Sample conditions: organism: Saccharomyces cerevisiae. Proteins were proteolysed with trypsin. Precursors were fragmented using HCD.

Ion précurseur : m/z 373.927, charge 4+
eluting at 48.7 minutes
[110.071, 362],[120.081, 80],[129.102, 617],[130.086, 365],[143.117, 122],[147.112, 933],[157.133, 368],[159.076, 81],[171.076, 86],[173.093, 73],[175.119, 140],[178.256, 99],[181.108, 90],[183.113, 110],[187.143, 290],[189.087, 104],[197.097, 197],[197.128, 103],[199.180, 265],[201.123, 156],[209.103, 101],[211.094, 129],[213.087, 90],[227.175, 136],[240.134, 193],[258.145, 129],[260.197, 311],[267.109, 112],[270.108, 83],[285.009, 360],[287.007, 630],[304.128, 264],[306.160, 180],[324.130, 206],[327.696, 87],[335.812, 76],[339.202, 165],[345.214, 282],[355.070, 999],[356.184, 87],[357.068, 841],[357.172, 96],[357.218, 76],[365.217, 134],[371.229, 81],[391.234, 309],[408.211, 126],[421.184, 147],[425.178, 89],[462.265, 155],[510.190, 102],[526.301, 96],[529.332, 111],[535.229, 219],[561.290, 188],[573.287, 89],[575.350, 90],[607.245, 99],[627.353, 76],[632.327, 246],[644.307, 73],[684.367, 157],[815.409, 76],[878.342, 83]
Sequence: APDAHADMGTHEIK
Conf.: good
Modifications: none
Formula: C62H97N19O22S
Matched intensity: 25%
Bond coverage: 6 of 13
Fragment ions:
- 110.071: imm. H
- 129.102: y1-H2O
- 130.086: y1-NH3
- 147.112: y1
- 260.197: y2
- 371.229: y3-H2O
- 408.211: y7^2
- 526.301: y4
- 627.353: y5
- 684.367: y6
- 815.409: y7